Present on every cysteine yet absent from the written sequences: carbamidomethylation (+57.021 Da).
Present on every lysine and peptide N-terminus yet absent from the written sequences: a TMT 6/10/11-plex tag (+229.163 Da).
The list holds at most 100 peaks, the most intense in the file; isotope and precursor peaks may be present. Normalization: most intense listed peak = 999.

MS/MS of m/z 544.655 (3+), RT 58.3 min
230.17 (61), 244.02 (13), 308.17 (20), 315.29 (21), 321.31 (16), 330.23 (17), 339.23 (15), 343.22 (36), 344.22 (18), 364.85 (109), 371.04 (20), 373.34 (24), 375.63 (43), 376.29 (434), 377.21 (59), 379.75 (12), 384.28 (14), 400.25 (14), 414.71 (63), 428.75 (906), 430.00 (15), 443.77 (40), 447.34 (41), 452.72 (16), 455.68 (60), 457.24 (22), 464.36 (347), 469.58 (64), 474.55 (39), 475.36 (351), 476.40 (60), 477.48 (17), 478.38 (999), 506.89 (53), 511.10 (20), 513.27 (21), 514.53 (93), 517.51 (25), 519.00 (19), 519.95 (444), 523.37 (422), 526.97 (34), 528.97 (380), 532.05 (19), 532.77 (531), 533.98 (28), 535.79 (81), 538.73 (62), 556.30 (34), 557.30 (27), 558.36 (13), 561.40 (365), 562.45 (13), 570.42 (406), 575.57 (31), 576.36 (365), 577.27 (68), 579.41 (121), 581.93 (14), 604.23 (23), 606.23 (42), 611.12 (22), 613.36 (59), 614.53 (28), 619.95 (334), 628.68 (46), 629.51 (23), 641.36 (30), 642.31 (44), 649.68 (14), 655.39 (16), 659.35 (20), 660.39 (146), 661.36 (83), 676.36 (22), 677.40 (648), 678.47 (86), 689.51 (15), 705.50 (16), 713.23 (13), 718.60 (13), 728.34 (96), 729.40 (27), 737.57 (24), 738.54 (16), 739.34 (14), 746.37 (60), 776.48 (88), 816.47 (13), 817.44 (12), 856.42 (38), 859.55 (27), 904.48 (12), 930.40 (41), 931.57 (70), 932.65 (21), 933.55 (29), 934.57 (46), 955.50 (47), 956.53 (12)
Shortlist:
1. FHVDQVTTVK, 99%
Molecular formula: C69[13C]8H124N16[15N]2O20
Bonds covered: 7 of 9
Protein: Alpha-1-antitrypsin (SERPINA1, P01009)
Position in protein: 232-241
Observed mass: 1630.943 Da
Peak annotations:
b4++ 364.85
y1 376.29
b5++ 428.75
y2 475.36
y2 iso1 476.40
b6++ 478.38
b7-H2O++ 519.95
b7++ 528.97
b8-H2O++ 570.42
y3 576.36
y3 iso1 577.27
b8++ 579.41
b3 613.36
b3 iso1 614.53
y4-NH3 660.39
y4-NH3 iso1 661.36
y4 677.40
y4 iso1 678.47
b4 728.34
b4 iso1 729.40
y5 776.48
b5 856.42
b6 955.50
b6 iso1 956.53

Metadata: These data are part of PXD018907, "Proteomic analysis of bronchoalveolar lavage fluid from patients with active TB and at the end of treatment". Sampled organism(s): Homo sapiens. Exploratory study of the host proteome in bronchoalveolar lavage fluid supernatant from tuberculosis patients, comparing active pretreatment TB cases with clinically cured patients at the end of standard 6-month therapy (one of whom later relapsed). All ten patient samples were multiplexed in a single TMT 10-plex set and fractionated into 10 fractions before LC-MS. The sample: material: bronchoalveolar lavage fluid supernatant; mixed groups: active TB pretreatment and end of treatment in one TMT set; extract: albumin and IgG depleted, C18 StageTip fractionated peptides; fraction: fraction 6. The peptides come from proteins digested with trypsin. Spectra were acquired by CID fragmentation; the instrument was Orbitrap Fusion Lumos. Fragment m/z values are accurate only to about 0.5.